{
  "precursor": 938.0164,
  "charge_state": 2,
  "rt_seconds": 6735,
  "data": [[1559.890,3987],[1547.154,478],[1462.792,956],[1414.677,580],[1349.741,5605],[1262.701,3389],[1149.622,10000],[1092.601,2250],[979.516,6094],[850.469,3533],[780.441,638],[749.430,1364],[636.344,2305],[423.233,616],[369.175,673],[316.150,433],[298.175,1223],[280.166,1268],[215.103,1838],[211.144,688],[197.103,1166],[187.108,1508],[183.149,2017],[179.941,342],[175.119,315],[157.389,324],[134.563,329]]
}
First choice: DVTPLSLGIETLGGVFTR - 0.99
Theoretical neutral mass: 1874.0149 Da; Error: +1.8 ppm; Organism: Sordaria macrospora; Neutral mass: 1874.018 Da; Order taken from the database: D1-V2, P4-L5, G13-V15, F16-T17
Peak annotations:
175.119: y1+
183.149: int(PL-CO)
187.108: a2+
211.144: int(PL)
215.103: b2+
280.166: int(VTP-H2O)
298.175: int(VTP)
316.150: b3+
423.233: y3+
636.344: y6+
749.430: y7+
780.441: y15++
850.469: y8+
979.516: y9+
1092.601: y10+
1149.622: y11+
1262.701: y12+
1349.741: y13+
1559.890: y15+

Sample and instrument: The sample comes from Sordaria macrospora. Experimental condition: strain: R19027 (wild type); genotype: wild type; genome: PRJNA391581; material: mycelium; time: 7 days; medium: BMM liquid medium; method: trypsin digestion, pH 8. Enzyme: trypsin.